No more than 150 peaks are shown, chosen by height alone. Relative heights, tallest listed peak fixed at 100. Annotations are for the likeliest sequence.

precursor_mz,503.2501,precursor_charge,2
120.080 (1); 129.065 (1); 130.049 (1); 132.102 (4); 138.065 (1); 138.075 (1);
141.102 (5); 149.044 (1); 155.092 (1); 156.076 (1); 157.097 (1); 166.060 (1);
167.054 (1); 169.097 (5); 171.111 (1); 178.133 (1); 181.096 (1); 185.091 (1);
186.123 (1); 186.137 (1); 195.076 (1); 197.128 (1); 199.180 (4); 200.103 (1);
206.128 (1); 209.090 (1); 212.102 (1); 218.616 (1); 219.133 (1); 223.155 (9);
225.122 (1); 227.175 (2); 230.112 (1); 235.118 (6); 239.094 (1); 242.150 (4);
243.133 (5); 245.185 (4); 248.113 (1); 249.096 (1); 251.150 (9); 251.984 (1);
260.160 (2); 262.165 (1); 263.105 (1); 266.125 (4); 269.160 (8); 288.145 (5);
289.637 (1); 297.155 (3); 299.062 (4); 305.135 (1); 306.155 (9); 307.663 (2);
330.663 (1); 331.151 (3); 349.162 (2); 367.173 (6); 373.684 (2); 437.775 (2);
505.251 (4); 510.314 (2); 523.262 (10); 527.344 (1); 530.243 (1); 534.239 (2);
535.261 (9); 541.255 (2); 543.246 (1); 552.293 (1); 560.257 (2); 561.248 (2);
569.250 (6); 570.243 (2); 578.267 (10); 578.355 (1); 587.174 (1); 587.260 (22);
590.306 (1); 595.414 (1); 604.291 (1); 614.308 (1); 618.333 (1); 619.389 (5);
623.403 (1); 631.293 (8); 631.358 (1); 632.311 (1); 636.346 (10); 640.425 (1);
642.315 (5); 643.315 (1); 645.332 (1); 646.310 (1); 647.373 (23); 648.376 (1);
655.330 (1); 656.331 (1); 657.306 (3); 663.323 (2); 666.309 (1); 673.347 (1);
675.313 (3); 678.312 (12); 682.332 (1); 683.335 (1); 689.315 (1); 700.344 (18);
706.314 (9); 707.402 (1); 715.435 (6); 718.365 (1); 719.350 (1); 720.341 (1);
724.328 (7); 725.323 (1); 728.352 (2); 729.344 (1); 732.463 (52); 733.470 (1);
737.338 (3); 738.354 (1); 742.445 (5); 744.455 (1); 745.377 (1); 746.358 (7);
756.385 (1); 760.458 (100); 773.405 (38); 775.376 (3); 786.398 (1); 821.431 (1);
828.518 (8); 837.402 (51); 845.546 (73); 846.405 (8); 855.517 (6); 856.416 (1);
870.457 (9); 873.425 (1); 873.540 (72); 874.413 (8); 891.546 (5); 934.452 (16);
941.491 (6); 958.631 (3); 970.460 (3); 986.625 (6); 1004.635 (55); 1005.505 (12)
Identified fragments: y7 837.402, y7-CH4SO 773.405, y5 587.260, y6 700.344, y8 934.452, y6-CH4SO 636.346, y5-CH4SO 523.262, y8-CH4SO 870.457, y2-H2O 251.150, b3 306.155, y2 269.160, a2 141.102, b2 169.097, b3-H2O 288.145, y1 132.102, b7 737.338, y4 530.243, b6 590.306
Rank 1: APHIGNM[Oxidation]HL, probability 0.99
Elemental formula: C43H68N14O12S | Precursor mass error: -0.5 ppm | Bonds covered: 8 of 8 | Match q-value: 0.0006 | Protein match: Ankyrin repeat and KH domain-containing protein 1 (ANKHD1, Q8IWZ3) | Organism: Homo sapiens | Observed mass: 1004.486 Da | Order not shown by the fragments: none

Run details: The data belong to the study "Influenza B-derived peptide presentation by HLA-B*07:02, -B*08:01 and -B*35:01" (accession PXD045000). The sample under study is from Homo sapiens. Recorded for this sample: strain: C1R.B*07:02; material: B-lymphoblastoid cells; genotype: transfected with HLA-B*07:02; treatment: uninfected; extract: HLA class I peptides immunopurified with W6/32 antibody; fraction: pool 8. The peptides went into the measurement without being digested by a protease. What were the spectra measured on? Q Exactive.